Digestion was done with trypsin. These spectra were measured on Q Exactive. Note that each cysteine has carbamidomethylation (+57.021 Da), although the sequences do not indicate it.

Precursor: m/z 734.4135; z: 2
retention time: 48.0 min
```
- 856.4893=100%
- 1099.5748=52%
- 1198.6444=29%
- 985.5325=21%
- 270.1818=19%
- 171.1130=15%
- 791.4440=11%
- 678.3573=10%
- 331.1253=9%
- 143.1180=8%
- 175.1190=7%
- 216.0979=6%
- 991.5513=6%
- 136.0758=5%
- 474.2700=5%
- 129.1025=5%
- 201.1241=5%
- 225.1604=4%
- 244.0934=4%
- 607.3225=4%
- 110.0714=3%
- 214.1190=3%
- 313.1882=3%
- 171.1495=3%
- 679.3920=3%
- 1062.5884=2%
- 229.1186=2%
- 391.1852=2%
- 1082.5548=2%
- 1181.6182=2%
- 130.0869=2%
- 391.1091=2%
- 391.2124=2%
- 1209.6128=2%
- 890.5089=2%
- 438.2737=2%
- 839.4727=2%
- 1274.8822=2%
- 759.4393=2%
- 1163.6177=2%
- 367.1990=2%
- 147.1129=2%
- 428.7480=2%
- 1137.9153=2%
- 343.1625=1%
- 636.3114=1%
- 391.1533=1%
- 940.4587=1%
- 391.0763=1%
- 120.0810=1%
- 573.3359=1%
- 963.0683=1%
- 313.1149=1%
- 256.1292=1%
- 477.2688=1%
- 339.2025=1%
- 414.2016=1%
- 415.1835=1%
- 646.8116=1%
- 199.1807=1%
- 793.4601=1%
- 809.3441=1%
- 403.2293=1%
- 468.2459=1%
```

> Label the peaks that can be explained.
175.1190  y1+
403.2293  y3+
474.2700  y4+
573.3359  y5+
759.4393  y7+
856.4893  y8+
428.7480  y8++
985.5325  y9+
1099.5748  y10+
1198.6444  y11+
171.1130  b2+
270.1818  b3+
1082.5548  y10-NH3+
1181.6182  y11-NH3+
143.1180  a2+
201.1241  int. VE-CO
214.1190  int. VN
216.0979  int. NE-CO
229.1186  int. VE
244.0934  int. NE
313.1882  int. VVN
343.1625  int. VNE

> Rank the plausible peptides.
GIVVNEPSVVAVER (firm)

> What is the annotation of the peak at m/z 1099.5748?
That's y10+ at m/z 1099.5748, in other words the last 10 residues (NEPSVVAVER), charge 1+.

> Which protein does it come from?
Cell shape-determining protein MreB (mreB, A0A0B7GWY9, Treponema phagedenis), residues 28 to 41; number of other genes with the same peptide: 1.

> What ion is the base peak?
At m/z 856.4893: y8+, corresponding to the last 8 residues (PSVVAVER), charge 1+.